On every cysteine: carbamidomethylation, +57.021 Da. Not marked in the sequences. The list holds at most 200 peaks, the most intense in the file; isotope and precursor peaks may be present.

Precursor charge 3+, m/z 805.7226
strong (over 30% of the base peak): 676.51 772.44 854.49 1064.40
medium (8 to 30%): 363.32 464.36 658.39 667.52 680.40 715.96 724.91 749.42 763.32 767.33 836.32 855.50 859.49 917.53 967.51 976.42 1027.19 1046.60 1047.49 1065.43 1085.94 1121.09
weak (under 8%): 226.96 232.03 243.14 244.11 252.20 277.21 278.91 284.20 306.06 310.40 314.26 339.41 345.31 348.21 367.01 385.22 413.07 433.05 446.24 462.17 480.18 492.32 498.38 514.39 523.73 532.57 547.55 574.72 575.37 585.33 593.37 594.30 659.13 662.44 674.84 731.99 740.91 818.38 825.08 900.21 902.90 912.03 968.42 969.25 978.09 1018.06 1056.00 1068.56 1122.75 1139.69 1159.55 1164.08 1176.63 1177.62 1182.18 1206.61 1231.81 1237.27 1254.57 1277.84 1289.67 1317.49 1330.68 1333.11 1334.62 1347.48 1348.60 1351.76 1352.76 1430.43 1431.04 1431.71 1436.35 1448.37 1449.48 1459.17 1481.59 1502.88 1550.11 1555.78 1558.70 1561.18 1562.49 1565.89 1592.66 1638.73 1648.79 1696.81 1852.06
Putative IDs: {"ILYANTQLM[Oxidation]PDATISSSETGMR": "99%"}
Mods: oxidation on M9; Elemental formula: C101H167N27O37S2; Calculated monoisotopic mass: 2414.1458 Da; Intensity explained: 78%; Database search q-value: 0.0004; From protein: DNA integrity scanning protein DisA (disA, P37573); Species: Bacillus subtilis; Observed mass: 2414.146 Da
Fragment matches: 363.32 y_3; 464.36 y_4; 593.37 y_5; 594.30 y_5 isotope; 658.39 b_6-H2O; 662.44 y_6-H2O; 667.52 y_13-H2O²⁺; 676.51 b_6 or y_13²⁺; 680.40 y_6; 715.96 b_13-H2O²⁺; 724.91 b_13²⁺; 740.91 y_14-H2O²⁺; 749.42 y_7-H2O; 767.33 y_7; 772.44 b_14-H2O²⁺; 825.08 b_15²⁺; 836.32 y_8-H2O; 854.49 y_8; 855.50 y_8 isotope; 859.49 b_16-H2O²⁺; 917.53 b_8; 967.51 y_9; 968.42 y_9 isotope; 976.42 b_18²⁺; 978.09 y_18²⁺; 1018.06 b_19-H2O²⁺; 1027.19 b_19²⁺; 1046.60 b_9-H2O or b_20-H2O²⁺; 1064.40 b_9; 1065.43 b_9 isotope; 1068.56 y_10; 1085.94 y_20-H2O²⁺; 1121.09 b_21²⁺; 1139.69 y_11; 1351.76 y_13; 1352.76 y_13 isotope; 1431.71 b_13-NH3

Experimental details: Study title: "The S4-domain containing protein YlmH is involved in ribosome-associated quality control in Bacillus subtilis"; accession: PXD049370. Sample species: Bacillus subtilis subsp. subtilis str. 168. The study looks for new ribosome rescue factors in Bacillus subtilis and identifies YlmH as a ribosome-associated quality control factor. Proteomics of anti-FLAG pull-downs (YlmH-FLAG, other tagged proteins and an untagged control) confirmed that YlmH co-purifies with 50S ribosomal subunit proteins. Sample details: strain: 168; material: cells; medium: LB; extract: anti-FLAG affinity pull-down, in-gel tryptic digest. Protein cleavage by trypsin. Source instrument: Q Exactive Plus. Low-resolution MS/MS; allow 0.5 m/z on fragment masses.